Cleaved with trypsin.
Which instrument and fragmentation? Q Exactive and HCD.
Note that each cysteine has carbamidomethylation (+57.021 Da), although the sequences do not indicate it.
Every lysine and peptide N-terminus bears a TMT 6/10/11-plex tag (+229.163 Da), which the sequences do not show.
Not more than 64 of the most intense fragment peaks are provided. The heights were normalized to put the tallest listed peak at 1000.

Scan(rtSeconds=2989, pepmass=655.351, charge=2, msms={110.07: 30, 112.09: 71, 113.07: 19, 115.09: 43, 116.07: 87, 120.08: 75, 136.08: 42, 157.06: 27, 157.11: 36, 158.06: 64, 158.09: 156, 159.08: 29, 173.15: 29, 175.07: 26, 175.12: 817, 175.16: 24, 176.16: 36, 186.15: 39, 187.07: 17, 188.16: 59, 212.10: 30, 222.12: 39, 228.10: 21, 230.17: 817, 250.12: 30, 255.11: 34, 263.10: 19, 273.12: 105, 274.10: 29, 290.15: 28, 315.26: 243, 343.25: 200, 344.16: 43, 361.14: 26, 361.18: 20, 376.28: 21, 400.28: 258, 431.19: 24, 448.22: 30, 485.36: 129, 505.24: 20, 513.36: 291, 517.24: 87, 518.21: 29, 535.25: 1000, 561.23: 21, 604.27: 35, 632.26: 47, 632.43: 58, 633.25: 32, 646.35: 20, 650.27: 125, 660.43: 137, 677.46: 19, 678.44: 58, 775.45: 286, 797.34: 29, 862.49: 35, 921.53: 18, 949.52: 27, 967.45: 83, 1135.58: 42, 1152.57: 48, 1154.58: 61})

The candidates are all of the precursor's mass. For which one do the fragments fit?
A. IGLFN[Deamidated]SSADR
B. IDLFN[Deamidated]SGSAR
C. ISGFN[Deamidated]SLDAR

IGLFN[Deamidated]SSADR, candidate A.

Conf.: 99%
What each peak is: {"imm R-NH3": 112.09, "imm F": 120.08, "int SS-H2O": 157.06, "y1-H2O": 157.11, "y1-NH3": 158.09, "int SA": 159.08, "int SS": 175.07, "y1": 175.12, "int AD": 187.07, "whole tag": 230.17, "int FN[Deamidated]": 263.10, "y2-NH3": 273.12, "int SAD": 274.10, "y2": 290.15, "a1": 315.26, "b1": 343.25, "y3-NH3": 344.16, "int N[Deamidated]SSA": 361.14, "y3": 361.18, "b2": 400.28, "y4-NH3": 431.19, "y4": 448.22, "a3": 485.36, "b3": 513.36, "y5-H2O": 517.24, "y5-NH3": 518.21, "y5": 535.25, "y6-H2O": 632.26, "a4": 632.43, "y6-NH3": 633.25, "precursor-H2O^2": 646.35, "y6": 650.27, "b4": 660.43, "b5": 775.45, "y7": 797.34, "b6": 862.49, "a7": 921.53, "b7": 949.52, "y9": 967.45, "b9": 1135.58}